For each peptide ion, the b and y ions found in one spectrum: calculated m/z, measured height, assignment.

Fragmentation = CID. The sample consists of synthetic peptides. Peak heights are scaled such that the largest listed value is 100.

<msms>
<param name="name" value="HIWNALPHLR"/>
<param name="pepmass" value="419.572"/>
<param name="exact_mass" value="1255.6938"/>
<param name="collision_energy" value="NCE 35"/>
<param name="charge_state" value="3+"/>
<mz>175.119 213.135 219.118 251.150 261.661 276.140 288.203 311.658 318.203 353.722 368.200 410.743 425.262 437.230 485.256 503.783 522.315 541.798 551.273 560.325 622.310 635.399 706.436 735.394 820.479 832.446</mz>
<intensity>1 2 1 4 31 4 2 16 2 1 7 2 3 1 1 9 100 1 10 2 58 2 1 9 1 1</intensity>
<ann>"y1" "y3(2+)" "b3(2+)" "b2" "y4(2+)" "b4(2+)" "y2" "b5(2+)" "y5(2+)" "y6(2+)" "b6(2+)" "y7(2+)" "y3" "b3" "b8(2+)" "y8(2+)" "y4" "b9(2+)" "b4" "y9(2+)" "b5" "y5" "y6" "b6" "y7" "b7"</ann>
</msms>

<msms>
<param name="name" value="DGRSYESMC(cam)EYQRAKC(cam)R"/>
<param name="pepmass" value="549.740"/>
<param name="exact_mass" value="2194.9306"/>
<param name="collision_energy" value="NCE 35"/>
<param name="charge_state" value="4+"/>
<mz>155.086 165.082 173.056 175.119 178.765 230.799 232.126 273.485 290.130 327.840 329.157 335.150 345.695 354.651 370.854 398.167 409.724 416.189 424.198 463.245 463.687 467.878 491.256 496.888 534.282 543.703 554.893 555.777 578.572 579.252 594.257 608.224 621.270 623.268 635.793 674.614 675.301 689.756 690.383 701.313 708.295 744.829 753.785 795.327 809.350 818.441 831.835 867.354 890.882 926.367 931.401 981.505 1011.417 1012.448 1086.398 1110.547 1215.441</mz>
<intensity>1 1 1 2 1 1 1 1 1 2 2 1 2 1 2 3 5 2 13 3 3 15 20 21 23 14 1 9 2 7 4 2 5 2 100 4 5 1 1 28 9 31 1 14 3 1 1 1 1 4 1 1 1 1 1 1 1</intensity>
<ann>"y3(3+)" "b3(2+)" "b2" "y1" "y4(3+)" "y5(3+)" "y3(2+)" "y6(3+)" "b5(2+)" "y7(3+)" "b3" "y2" "y5(2+)" "b6(2+)" "y8(3+)" "b7(2+)" "y6(2+)" "b4" "y9(3+)" "y3" "b8(2+)" "y10(3+)" "y7(2+)" "y11(3+)" "y4" "b9(2+)" "b13(3+)" "y8(2+)" "b14(3+)" "b5" "y13(3+)" "b10(2+)" "b15(3+)" "y14(3+)" "y9(2+)" "b16(3+)" "y15(3+)" "b11(2+)" "y5" "y10(2+)" "b6" "y11(2+)" "b12(2+)" "b7" "y12(2+)" "y6" "b13(2+)" "b14(2+)" "y13(2+)" "b8" "b15(2+)" "y7" "b16(2+)" "y15(2+)" "b9" "y8" "b10"</ann>
</msms>

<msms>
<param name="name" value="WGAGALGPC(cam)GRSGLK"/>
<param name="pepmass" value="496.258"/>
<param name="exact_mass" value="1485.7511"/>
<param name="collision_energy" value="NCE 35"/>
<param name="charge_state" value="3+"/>
<mz>147.113 159.113 244.108 260.197 309.190 315.145 317.218 372.167 389.205 404.250 437.732 443.204 466.243 522.785 542.261 556.288 558.303 560.352 585.777 586.814 613.309 614.288 617.373 622.332 650.843 670.830 710.362 777.404 874.456 927.414 931.478 1044.562 1115.599 1172.620 1227.569</mz>
<intensity>1 5 8 1 1 7 1 2 1 100 10 4 23 19 1 3 10 1 1 69 3 3 2 57 95 3 1 1 1 1 1 1 1 1 1</intensity>
<ann>"y1" "y3(2+)" "b2" "y2" "y6(2+)" "b3" "y3" "b4" "y7(2+)" "y4" "y8(2+)" "b5" "y9(2+)" "y10(2+)" "b11(2+)" "b6" "y11(2+)" "y5" "b12(2+)" "y12(2+)" "b7" "b13(2+)" "y6" "y13(2+)" "y14(2+)" "b14(2+)" "b8" "y7" "y8" "b10" "y9" "y10" "y11" "y12" "b13"</ann>
</msms>

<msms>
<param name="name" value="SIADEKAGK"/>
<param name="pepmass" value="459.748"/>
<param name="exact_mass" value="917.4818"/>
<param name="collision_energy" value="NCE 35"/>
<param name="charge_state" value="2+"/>
<mz>147.113 201.123 202.137 204.134 266.658 272.160 275.171 324.172 359.690 386.695 387.187 403.266 416.232 516.230 532.309 644.325 647.336 715.362 718.373 772.384 831.457</mz>
<intensity>1 21 2 2 1 4 3 1 34 1 4 5 5 2 11 1 18 3 100 2 1</intensity>
<ann>"y1" "b2" "y4(2+)" "y2" "y5(2+)" "b3" "y3" "y6(2+)" "y7(2+)" "b8(2+)" "b4" "y4" "y8(2+)" "b5" "y5" "b6" "y6" "b7" "y7" "b8" "y8"</ann>
</msms>

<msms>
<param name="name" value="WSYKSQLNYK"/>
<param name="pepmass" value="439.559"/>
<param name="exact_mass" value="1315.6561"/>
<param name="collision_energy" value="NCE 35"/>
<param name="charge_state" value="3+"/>
<mz>147.113 155.592 269.155 274.119 283.142 310.176 326.658 333.184 376.701 390.687 424.219 437.182 440.748 504.251 522.280 537.303 565.796 585.783 652.309 665.362 752.394 780.367 880.489 893.452 1007.495 1043.552</mz>
<intensity>3 1 3 9 1 4 1 2 5 3 14 1 6 1 73 23 100 49 4 2 8 1 1 1 1 1</intensity>
<ann>"y1" "y2(2+)" "y4(2+)" "b2" "b4(2+)" "y2" "b5(2+)" "y5(2+)" "y6(2+)" "b6(2+)" "y3" "b3" "y7(2+)" "b8(2+)" "y8(2+)" "y4" "y9(2+)" "b9(2+)" "b5" "y5" "y6" "b6" "y7" "b7" "b8" "y8"</ann>
</msms>